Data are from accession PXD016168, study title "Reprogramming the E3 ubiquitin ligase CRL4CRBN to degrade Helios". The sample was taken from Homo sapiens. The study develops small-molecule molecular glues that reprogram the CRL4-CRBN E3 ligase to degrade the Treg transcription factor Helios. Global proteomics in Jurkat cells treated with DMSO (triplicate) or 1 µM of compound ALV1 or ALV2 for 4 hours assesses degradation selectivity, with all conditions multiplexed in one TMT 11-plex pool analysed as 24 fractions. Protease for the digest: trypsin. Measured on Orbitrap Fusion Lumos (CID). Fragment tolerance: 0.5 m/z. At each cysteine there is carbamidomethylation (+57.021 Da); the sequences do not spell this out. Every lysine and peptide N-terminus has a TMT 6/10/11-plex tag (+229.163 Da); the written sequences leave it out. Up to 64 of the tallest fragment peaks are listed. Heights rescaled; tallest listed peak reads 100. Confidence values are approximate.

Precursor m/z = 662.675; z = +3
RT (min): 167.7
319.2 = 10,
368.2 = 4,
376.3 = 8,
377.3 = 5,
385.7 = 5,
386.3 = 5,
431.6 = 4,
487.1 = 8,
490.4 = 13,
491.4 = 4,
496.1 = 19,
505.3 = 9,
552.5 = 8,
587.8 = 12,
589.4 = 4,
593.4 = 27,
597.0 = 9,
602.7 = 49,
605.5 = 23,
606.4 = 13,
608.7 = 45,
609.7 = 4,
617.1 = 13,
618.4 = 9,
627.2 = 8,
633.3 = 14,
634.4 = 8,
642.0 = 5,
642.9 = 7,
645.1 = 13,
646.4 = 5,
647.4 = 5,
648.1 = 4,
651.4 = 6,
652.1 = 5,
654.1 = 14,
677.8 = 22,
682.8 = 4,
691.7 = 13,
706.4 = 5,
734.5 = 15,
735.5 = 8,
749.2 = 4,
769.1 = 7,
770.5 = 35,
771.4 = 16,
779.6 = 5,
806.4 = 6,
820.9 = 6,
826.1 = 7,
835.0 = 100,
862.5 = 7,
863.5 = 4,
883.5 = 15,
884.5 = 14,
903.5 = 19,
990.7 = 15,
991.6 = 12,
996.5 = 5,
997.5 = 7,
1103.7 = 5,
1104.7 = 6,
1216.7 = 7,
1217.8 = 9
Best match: FIDEQQILHWQHY
Reliability: high, 99%
Formula: C91[13C]4H133N22[15N]O24 | Theoretical neutral mass: 1984.9998 Da | From protein: Mediator of RNA polymerase II transcription subunit 31 (MED31, Q9Y3C7) | Residues: 96-108 | Protein's organism: Homo sapiens | Neutral mass: 1985.003 Da
Assigned peaks:
319.2 = 10 <y2>,
368.2 = 4 <none>,
376.3 = 8 <none>,
377.3 = 5 <none>,
385.7 = 5 <none>,
386.3 = 5 <none>,
431.6 = 4 <none>,
487.1 = 8 <b6-H2O++>,
490.4 = 13 <b2>,
491.4 = 4 <b2 iso1>,
496.1 = 19 <b6++>,
505.3 = 9 <none>,
552.5 = 8 <b7++>,
587.8 = 12 <none>,
589.4 = 4 <none>,
593.4 = 27 <none>,
597.0 = 9 <none>,
602.7 = 49 <b12+++>,
605.5 = 23 <b3>,
606.4 = 13 <none>,
608.7 = 45 <b8++>,
609.7 = 4 <none>,
617.1 = 13 <none>,
618.4 = 9 <none>,
627.2 = 8 <none>,
633.3 = 14 <y4>,
634.4 = 8 <none>,
642.0 = 5 <none>,
642.9 = 7 <none>,
645.1 = 13 <none>,
646.4 = 5 <none>,
647.4 = 5 <none>,
648.1 = 4 <none>,
651.4 = 6 <none>,
652.1 = 5 <none>,
654.1 = 14 <none>,
677.8 = 22 <b9++>,
682.8 = 4 <none>,
691.7 = 13 <y10++>,
706.4 = 5 <none>,
734.5 = 15 <b4>,
735.5 = 8 <b4 iso1>,
749.2 = 4 <none>,
769.1 = 7 <none>,
770.5 = 35 <b10++ or y5>,
771.4 = 16 <none>,
779.6 = 5 <none>,
806.4 = 6 <none>,
820.9 = 6 <none>,
826.1 = 7 <none>,
835.0 = 100 <none>,
862.5 = 7 <b5>,
863.5 = 4 <b5 iso1>,
883.5 = 15 <y6>,
884.5 = 14 <none>,
903.5 = 19 <none>,
990.7 = 15 <b6>,
991.6 = 12 <b6 iso1>,
996.5 = 5 <y7>,
997.5 = 7 <none>,
1103.7 = 5 <b7>,
1104.7 = 6 <none>,
1216.7 = 7 <b8>,
1217.8 = 9 <none>